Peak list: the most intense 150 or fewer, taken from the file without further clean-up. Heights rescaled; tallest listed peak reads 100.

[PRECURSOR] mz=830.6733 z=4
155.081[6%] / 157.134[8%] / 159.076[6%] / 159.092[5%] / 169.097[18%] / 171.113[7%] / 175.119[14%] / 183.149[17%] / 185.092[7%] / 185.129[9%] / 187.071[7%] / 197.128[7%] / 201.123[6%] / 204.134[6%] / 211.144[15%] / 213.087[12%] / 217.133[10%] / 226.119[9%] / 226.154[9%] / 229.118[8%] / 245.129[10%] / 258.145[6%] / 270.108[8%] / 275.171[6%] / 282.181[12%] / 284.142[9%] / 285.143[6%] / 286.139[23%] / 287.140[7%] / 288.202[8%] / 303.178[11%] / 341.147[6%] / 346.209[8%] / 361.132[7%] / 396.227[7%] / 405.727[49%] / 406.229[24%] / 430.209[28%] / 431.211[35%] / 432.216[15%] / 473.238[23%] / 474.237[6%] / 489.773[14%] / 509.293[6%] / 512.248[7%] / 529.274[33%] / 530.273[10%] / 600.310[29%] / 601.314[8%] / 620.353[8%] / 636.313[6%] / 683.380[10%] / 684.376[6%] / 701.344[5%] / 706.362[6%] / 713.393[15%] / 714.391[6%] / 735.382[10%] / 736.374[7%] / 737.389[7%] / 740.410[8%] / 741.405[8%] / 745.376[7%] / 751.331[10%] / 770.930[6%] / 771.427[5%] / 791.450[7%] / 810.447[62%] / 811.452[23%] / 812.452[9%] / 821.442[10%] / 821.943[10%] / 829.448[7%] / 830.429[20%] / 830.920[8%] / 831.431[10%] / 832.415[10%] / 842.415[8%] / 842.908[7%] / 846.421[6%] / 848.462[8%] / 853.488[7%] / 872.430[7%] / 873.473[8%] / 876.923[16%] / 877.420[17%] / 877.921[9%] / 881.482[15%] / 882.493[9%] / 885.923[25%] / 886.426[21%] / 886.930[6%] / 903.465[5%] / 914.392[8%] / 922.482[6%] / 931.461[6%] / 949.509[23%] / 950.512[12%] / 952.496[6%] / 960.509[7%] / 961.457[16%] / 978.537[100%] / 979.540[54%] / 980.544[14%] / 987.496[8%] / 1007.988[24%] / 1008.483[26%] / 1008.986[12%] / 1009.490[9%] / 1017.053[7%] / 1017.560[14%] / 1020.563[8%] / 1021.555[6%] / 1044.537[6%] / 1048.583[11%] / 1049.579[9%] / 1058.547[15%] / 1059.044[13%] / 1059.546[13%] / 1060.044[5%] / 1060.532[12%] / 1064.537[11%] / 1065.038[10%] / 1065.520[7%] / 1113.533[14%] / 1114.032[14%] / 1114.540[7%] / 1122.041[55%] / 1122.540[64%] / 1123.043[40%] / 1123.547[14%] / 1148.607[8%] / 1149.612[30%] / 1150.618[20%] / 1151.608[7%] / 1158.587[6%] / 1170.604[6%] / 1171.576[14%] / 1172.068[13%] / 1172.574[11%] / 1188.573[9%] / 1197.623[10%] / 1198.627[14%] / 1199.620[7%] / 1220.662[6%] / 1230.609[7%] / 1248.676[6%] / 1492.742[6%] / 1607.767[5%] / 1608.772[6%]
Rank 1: DGLVNHDYVADRLNTSPFIDVPAPLAPEQR
Confidence: high, 99%
Alternative assignments: none close
Molecular formula: C147H227N41O47
Mass error: +0.2 ppm
Matched intensity: 59%
Protein: Aminotransferase, DegT/DnrJ/EryC1/StrS family (SPO1295, Q5LTW5)
Protein positions: 298-327
Precursor neutral mass: 3318.664 Da
Annotation: int. LA-CO 157.134, int. AD-CO 159.076, int. PA 169.097, int. GL 171.113, y1 175.119, int. PL-CO 183.149, int. SP 185.092, int. LA 185.129, int. AD 187.071, int. VP 197.128, int. ID-CO 201.123, int. PL 211.144, int. PF-CO 217.133, int. ID 229.118, int. PF 245.129, a3 258.145, int. APL 282.181, b3 286.139, b3 13C 287.140, y2 303.178, y7^2 405.727, y7^2 13C 406.229, int. PFID 473.238, int. PFID 13C 474.237, y9^2 489.773, y4-NH3 512.248, y4 529.274, y4 13C 530.273, y5 600.310, y5 13C 601.314, b6 636.313, y6 713.393, y6 13C 714.391, b7 751.331, y7 810.447, y7 13C 811.452, y7 13C2 812.452, b15^2 842.415, b16-H2O^2 876.923, b16-H2O^2 13C 877.420, b16-H2O^2 13C2 877.921, y8 881.482, y8 13C 882.493, b16^2 885.923, b16^2 13C 886.426, b16^2 13C2 886.930, b8 914.392, y9 978.537, y9 13C 979.540, y9 13C2 980.544, b18^2 1007.988, b18^2 13C 1008.483, b18^2 13C2 1008.986, b18^2 13C3 1009.490, b20-NH3^2 1113.533, b20-NH3^2 13C 1114.032, b20-NH3^2 13C2 1114.540, b20^2 1122.041, b20^2 13C 1122.540, b20^2 13C2 1123.043, b20^2 13C3 1123.547, b21^2 1171.576, b21^2 13C 1172.068, b21^2 13C2 1172.574

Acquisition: Species listed for the study: Alteromonas macleodii and Ruegeria pomeroyi DSS-3. Sample conditions: strain: DSS-3; material: cells; medium: glucose + acetate. The proteins were cleaved with trypsin. MS used: Orbitrap Fusion.